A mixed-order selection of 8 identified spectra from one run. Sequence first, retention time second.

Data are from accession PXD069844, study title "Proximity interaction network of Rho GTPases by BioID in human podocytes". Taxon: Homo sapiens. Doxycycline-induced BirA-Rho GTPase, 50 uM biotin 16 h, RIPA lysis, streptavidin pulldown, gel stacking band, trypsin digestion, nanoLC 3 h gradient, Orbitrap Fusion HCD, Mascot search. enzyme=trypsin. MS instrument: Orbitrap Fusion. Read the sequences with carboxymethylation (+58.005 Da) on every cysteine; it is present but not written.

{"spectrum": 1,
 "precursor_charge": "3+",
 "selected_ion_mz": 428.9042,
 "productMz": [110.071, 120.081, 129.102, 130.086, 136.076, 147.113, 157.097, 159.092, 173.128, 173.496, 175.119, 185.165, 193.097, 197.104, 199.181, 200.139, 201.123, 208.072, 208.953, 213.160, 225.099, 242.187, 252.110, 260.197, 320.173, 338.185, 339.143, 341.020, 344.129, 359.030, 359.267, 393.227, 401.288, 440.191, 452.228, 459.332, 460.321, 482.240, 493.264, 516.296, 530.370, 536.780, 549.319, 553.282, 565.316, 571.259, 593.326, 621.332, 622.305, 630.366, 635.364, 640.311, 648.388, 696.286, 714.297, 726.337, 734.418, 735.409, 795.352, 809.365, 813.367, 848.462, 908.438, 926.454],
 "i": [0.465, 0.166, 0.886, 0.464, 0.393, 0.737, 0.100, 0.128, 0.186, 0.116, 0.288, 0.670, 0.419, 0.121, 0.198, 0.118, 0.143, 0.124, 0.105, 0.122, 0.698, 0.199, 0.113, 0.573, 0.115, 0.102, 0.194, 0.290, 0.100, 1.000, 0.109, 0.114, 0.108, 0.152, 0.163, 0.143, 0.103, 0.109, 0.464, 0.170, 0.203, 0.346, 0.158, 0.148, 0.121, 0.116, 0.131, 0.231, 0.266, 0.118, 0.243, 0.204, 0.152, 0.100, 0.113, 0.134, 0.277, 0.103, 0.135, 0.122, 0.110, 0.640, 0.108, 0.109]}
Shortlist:
1) VLSHNLCTVLK 99%
Fragment assignments: 110.071 [H immonium], 129.102 [y1-H2O+], 130.086 [y1-NH3+], 147.113 [y1+], 185.165 [a2+], 213.160 [b2+], 242.187 [y2-H2O+], 260.197 [y2+], 320.173 [int. LSH-H2O], 338.185 [int. LSH], 339.143 [int. SHN], 359.267 [y3+], 452.228 [int. LSHN], 460.321 [y4+], 493.264 [y8++], 536.780 [y9++], 593.326 [y10++], 621.332 [y5+], 734.418 [y6+], 848.462 [y7+], 908.438 [b8-H2O+], 926.454 [b8+]
RT: 73.6 min

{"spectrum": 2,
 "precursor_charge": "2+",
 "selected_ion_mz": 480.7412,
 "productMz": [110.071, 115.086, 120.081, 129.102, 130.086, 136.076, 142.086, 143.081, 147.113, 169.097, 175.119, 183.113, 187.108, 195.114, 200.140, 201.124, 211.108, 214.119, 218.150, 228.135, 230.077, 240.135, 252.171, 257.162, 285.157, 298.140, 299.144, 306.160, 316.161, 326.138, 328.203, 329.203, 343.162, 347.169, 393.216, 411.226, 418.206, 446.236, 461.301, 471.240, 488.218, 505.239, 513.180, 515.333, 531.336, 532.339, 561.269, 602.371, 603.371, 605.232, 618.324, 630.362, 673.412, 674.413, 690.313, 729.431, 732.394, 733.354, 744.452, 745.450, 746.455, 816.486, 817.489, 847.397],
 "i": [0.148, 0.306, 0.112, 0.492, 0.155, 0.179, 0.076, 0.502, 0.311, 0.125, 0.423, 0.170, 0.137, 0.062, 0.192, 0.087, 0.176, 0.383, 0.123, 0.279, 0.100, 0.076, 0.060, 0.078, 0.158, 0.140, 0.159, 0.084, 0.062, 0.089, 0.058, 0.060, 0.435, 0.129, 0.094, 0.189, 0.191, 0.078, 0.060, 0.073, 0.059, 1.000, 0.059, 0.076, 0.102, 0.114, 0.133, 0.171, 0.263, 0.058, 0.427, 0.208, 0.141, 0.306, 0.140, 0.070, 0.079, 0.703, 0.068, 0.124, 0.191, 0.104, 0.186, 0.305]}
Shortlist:
1) LNDISAGDR 99%
Fragment assignments: 175.119 [y1+], 200.140 [a2+], 211.108 [b2-NH3+], 228.135 [b2+], 326.138 [b3-NH3+], 343.162 [b3+], 347.169 [y3+], 418.206 [y4+], 488.218 [y5-NH3+], 505.239 [y5+], 618.324 [y6+], 733.354 [y7+], 847.397 [y8+]
RT: 40.2 min

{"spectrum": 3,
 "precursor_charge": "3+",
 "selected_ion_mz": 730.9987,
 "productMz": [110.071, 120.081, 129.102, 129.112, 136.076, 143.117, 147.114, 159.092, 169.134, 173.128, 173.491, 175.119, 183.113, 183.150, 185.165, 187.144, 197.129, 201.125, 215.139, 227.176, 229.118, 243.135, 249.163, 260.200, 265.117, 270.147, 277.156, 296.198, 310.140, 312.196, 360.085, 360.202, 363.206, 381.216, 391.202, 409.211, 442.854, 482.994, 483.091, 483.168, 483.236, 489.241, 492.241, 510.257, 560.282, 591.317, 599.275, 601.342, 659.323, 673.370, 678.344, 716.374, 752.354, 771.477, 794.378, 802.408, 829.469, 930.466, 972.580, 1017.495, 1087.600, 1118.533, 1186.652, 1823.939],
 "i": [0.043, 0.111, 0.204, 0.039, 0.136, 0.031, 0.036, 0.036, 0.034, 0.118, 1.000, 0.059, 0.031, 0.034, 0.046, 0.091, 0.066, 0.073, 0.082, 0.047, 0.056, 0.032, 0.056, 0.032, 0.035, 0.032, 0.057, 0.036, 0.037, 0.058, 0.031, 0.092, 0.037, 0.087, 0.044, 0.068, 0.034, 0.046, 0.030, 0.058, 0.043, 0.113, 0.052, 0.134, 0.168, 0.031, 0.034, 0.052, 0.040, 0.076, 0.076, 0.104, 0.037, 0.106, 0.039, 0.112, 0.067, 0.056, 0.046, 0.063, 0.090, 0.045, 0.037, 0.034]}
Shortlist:
1) [-17.0265]-QPTVTSVCSETSQELAEGQR 99%
Fragment assignments: 175.119 [y1+], 310.140 [b3+], 360.202 [y3+], 381.216 [a4+], 391.202 [b4-H2O+], 409.211 [b4+], 489.241 [y4+], 492.241 [b5-H2O+], 510.257 [b5+], 560.282 [y5+], 673.370 [y6+], 678.344 [b7-H2O+], 802.408 [y7+], 930.466 [y8+], 1017.495 [y9+], 1118.533 [y10+]
RT: 113.7 min

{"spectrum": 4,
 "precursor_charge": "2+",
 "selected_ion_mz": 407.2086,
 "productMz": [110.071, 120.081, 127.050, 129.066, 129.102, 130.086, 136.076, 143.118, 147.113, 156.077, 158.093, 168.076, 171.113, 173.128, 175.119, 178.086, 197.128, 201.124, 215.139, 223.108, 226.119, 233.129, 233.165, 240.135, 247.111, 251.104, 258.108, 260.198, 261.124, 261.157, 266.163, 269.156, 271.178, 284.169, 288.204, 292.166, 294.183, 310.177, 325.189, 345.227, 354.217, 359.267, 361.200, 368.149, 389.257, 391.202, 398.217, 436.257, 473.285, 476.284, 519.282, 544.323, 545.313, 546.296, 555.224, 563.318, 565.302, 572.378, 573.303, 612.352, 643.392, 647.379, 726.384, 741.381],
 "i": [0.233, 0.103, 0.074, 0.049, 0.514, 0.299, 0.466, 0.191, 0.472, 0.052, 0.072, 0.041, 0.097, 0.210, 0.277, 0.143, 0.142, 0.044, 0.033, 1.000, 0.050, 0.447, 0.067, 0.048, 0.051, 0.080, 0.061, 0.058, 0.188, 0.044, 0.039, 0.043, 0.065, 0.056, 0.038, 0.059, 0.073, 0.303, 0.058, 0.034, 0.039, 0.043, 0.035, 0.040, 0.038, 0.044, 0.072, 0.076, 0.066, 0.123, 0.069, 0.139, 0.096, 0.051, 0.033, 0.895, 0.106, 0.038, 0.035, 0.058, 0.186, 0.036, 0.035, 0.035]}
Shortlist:
1) SYSSTLR 99%
Fragment assignments: 136.076 [Y immonium], 158.093 [y1-NH3+], 175.119 [y1+], 223.108 [a2+], 251.104 [b2+], 271.178 [y2-NH3+], 288.204 [y2+], 389.257 [y3+], 476.284 [y4+], 545.313 [y5-H2O+], 546.296 [y5-NH3+], 563.318 [y5+], 726.384 [y6+]
RT: 35.4 min

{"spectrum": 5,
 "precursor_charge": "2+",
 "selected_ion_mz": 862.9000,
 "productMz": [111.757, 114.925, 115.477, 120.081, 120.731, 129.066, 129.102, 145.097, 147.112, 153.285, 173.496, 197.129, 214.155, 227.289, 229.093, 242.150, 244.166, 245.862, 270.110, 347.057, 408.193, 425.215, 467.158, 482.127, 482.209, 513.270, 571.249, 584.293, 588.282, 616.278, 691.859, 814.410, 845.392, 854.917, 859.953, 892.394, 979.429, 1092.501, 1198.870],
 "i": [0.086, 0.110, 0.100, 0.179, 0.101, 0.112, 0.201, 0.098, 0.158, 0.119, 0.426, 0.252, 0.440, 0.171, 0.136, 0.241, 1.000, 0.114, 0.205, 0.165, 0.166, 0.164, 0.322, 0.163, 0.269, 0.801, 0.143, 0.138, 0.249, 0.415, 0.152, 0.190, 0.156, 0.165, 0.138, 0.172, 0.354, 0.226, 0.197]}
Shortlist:
1) QINNYISCFAPGDPK 99%
Fragment assignments: 120.081 [F immonium], 129.102 [y1-H2O+], 147.112 [y1+], 214.155 [a2+], 229.093 [int. NN], 242.150 [b2+], 244.166 [y2+], 270.110 [int. PGD], 467.158 [int. SCFA], 513.270 [y5+], 584.293 [y6+], 616.278 [b5-NH3+], 892.394 [y8+], 979.429 [y9+], 1092.501 [y10+]
RT: 104.1 min

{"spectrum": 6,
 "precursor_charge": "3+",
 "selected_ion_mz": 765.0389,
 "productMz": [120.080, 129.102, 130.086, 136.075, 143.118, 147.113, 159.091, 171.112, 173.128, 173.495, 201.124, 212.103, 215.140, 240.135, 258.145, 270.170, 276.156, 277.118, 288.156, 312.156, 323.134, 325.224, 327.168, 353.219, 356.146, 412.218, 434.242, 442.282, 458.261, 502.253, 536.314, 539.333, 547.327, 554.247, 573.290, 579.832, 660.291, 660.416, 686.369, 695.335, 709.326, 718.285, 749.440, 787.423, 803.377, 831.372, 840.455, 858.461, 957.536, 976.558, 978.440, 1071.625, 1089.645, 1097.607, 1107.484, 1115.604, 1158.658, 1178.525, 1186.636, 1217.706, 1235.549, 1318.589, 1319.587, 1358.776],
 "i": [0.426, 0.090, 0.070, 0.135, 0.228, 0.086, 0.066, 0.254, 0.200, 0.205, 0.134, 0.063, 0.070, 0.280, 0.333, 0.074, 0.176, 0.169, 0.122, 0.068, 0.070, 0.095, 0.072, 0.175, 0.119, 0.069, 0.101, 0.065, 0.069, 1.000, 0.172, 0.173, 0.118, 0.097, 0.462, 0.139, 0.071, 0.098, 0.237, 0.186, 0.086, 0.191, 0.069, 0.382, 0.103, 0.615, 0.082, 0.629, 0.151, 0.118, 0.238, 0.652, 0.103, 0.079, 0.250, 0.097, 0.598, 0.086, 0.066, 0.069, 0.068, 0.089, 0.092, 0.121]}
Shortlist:
1) GRDDCLLFEAGTVATLAPEEK 99%
Fragment assignments: 120.080 [F immonium], 129.102 [y1-H2O+], 130.086 [y1-NH3+], 143.118 [int. VA-CO], 147.113 [y1+], 171.112 [int. VA], 173.128 [int. TV-CO], 201.124 [int. TV], 215.140 [int. TL], 258.145 [y2-H2O+], 276.156 [y2+], 277.118 [int. FE], 356.146 [int. PEE], 502.253 [y4+], 554.247 [b9++], 573.290 [y5+], 660.291 [b12-NH3++], 686.369 [y6+], 709.326 [b13-H2O++], 718.285 [b6+], 787.423 [y7+], 803.377 [a7+], 831.372 [b7+], 840.455 [y8-H2O+], 858.461 [y8+], 957.536 [y9+], 978.440 [b8+], 1107.484 [b9+], 1115.604 [y11+], 1178.525 [b10+], 1186.636 [y12+], 1235.549 [b11+], 1318.589 [b12-H2O+], 1319.587 [b12-H2O+ M+1]
Likely interfering peptide: DPVQLNLLYVQAR, 2+, precursor 764.93. Ions: 312.156 [b3+], 976.558 [y8+], 1089.645 [y9+], 1217.706 [y10+]
RT: 120.6 min

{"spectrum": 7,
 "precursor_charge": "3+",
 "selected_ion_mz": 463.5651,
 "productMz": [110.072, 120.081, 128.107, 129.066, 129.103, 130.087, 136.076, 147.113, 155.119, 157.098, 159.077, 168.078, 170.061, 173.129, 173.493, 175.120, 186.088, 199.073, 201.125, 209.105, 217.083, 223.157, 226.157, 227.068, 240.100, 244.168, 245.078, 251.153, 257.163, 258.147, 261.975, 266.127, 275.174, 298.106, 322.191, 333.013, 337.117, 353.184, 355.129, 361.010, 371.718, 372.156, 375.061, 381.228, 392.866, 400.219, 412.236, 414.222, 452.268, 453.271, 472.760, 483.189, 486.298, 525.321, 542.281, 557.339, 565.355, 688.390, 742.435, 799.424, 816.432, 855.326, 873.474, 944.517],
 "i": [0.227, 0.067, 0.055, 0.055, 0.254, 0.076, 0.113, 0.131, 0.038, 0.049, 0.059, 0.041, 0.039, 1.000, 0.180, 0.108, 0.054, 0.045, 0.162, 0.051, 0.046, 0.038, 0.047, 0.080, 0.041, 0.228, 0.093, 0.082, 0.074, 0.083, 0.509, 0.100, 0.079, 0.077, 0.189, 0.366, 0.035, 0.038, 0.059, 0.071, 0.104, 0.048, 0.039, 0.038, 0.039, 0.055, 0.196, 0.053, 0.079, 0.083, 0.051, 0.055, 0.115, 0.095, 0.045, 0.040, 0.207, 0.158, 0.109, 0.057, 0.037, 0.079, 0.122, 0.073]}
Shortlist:
1) TVEDAGQYLHQK 99%
Fragment assignments: 110.072 [H immonium], 129.103 [y1-H2O+], 130.087 [y1-NH3+], 136.076 [Y immonium], 147.113 [y1+], 173.129 [a2+], 201.125 [b2+], 257.163 [y2-H2O+], 258.147 [y2-NH3+], 275.174 [y2+], 372.156 [int. DAGQ], 400.219 [y6-NH3++], 412.236 [y3+], 472.760 [y8++], 525.321 [y4+], 542.281 [int. QYLH], 688.390 [y5+], 799.424 [y6-NH3+], 816.432 [y6+], 873.474 [y7+], 944.517 [y8+]
RT: 54.6 min

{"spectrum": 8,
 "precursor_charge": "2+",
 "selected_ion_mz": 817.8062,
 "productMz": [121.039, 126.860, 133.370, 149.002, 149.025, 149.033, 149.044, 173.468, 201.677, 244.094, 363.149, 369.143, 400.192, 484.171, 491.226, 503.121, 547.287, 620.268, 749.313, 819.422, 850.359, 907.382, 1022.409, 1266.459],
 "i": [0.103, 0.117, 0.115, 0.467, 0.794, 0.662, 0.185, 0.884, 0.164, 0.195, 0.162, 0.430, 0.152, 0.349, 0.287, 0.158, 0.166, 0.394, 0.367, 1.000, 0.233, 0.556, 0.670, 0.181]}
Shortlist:
1) [-17.0265]-QEQDEDGTEEDNSR 99%
Fragment assignments: 369.143 [b3+], 484.171 [b4+], 491.226 [y4+], 620.268 [y5+], 749.313 [y6+], 850.359 [y7+], 907.382 [y8+], 1022.409 [y9+]
RT: 44.1 min